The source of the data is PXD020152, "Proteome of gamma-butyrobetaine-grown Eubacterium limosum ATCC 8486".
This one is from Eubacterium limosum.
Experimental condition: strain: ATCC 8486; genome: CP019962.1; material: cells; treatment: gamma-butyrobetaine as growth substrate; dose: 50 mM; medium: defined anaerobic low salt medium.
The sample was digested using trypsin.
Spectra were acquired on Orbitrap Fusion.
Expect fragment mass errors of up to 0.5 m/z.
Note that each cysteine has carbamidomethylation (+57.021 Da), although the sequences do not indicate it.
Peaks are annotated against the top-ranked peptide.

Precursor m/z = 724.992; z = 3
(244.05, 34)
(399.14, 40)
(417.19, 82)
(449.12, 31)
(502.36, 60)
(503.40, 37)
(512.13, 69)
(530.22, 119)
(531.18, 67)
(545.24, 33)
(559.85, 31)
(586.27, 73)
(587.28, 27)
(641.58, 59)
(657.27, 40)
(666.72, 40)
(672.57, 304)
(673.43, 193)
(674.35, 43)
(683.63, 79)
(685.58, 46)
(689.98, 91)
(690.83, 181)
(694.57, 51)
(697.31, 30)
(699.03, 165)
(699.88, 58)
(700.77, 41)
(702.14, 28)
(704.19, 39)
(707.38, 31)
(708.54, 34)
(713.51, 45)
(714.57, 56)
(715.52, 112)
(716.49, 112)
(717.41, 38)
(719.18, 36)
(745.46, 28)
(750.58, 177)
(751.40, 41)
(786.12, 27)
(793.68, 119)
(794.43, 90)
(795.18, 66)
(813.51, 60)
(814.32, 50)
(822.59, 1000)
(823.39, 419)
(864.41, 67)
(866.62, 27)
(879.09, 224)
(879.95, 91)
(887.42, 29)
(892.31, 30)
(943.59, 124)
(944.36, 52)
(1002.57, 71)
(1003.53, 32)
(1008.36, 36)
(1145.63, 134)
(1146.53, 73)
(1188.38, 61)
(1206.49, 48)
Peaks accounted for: 399.14 = b4-H2O; 417.19 = b4; 530.22 = b5; 559.85 = y9^2; 641.58 = y10^2; 672.57 = y17^3; 715.52 = b13^2; 745.46 = b8; 750.58 = y12^2; 793.68 = y13^2; 822.59 = y14^2; 879.09 = y15^2; 892.31 = b9; 943.59 = y16^2
Possible identities:
* TGEEIGSAFYNYPHAVM[Oxidation]DR (confidence 99%)
Monoisotopic mass: 2171.9582 Da; Bond coverage: 10 of 18; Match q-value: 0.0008; From protein: Ribulokinase (araB, A0AAC9QUT7); Protein positions: 24-42; Taxon: Eubacterium limosum; Order taken from the database: T1-G2, N11-P13, H14-R19